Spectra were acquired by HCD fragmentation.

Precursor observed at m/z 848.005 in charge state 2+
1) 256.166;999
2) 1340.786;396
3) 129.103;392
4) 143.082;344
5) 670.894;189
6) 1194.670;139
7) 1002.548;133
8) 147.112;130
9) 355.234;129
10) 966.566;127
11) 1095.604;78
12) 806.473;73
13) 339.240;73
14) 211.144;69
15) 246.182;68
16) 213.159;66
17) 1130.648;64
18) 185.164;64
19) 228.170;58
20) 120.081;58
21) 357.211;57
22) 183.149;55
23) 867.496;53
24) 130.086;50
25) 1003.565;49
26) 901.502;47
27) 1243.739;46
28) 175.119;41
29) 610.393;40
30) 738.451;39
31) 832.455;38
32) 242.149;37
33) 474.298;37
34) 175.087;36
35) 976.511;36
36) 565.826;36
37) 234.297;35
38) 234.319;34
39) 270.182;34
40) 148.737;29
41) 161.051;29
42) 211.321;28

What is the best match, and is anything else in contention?
(carb)-VIVPLKTGLQEVEVK (prob. 0.99)

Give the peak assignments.
| m/z | ion |
|---|---|
| 129.10 | y1-H2O+ |
| 130.09 | y1-NH3+ |
| 143.08 | b1+ |
| 147.11 | y1+ |
| 183.15 | int. PL-CO |
| 185.16 | int. IV-CO |
| 211.14 | int. PL |
| 213.16 | int. IV |
| 228.17 | a2+ |
| 242.15 | int. LQ |
| 246.18 | y2+ |
| 256.17 | b2+ |
| 339.24 | int. PLK |
| 355.23 | b3+ |
| 357.21 | y3-H2O+ |
| 474.30 | y4+ |
| 565.83 | y10++ |
| 610.39 | int. PLKTGL |
| 670.89 | y12++ |
| 901.50 | y8+ |
| 1002.55 | y9+ |
| 1130.65 | y10+ |
| 1243.74 | y11+ |
| 1340.79 | y12+ |

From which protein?
Complement C3 (C3, P01024), residues 899 to 913.

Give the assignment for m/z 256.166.
Assignment for m/z 256.166: b2+, i.e. the first 2 residues (VI), charge 1+.